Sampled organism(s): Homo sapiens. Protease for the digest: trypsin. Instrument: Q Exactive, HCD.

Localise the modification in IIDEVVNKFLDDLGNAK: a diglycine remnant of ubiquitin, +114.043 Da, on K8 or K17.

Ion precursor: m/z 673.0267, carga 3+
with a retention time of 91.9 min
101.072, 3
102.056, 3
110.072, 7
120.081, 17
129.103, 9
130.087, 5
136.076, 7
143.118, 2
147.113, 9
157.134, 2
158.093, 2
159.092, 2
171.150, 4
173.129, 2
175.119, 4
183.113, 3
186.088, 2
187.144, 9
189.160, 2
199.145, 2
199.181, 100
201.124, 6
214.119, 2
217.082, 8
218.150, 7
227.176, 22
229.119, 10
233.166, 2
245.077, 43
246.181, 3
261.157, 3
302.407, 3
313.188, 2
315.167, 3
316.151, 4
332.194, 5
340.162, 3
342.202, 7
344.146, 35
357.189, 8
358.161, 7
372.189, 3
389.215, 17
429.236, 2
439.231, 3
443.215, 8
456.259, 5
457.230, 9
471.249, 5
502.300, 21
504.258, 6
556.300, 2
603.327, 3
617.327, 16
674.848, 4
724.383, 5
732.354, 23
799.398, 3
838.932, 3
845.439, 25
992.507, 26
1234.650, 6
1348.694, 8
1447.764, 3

Site = K8; peptide = IIDEVVNK[GG]FLDDLGNAK. y7 at 732.354, y8 at 845.439 and y9 at 992.507 can be matched with the modification on K8, but not with it on K17.

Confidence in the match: near certain
Ions assigned: a2 = 199.181; internal DE = 245.077; internal DEV = 344.146; y9 = 992.507; y8 = 845.439; y7 = 732.354; b2 = 227.176; y5 = 502.300; immonium F = 120.081; y4 = 389.215; y6 = 617.327; internal ID = 229.119; y1 = 147.113; y1-H2O = 129.103; internal IDEV = 457.230; y11 = 1348.694; internal NK[GG] = 357.189; internal DEVV = 443.215; internal DE-CO = 217.082; b3 = 342.202; internal IDE = 358.161; y2 = 218.150; y10 = 1234.650; y2-NH3 = 201.124; internal NK[GG]F = 504.258; y1-NH3 = 130.087; y3 = 332.194; y12²⁺ = 724.383; internal VNK[GG] = 456.259; b4 = 471.249; internal VV-CO = 171.150; y11²⁺ = 674.848; y12 = 1447.764; immonium E = 102.056; y3-NH3 = 315.167; y4-NH3 = 372.189; internal VNK[GG]F = 603.327; internal NA = 186.088; internal VV = 199.145; internal NA-CO = 158.093; internal VVN = 313.188; internal VN = 214.119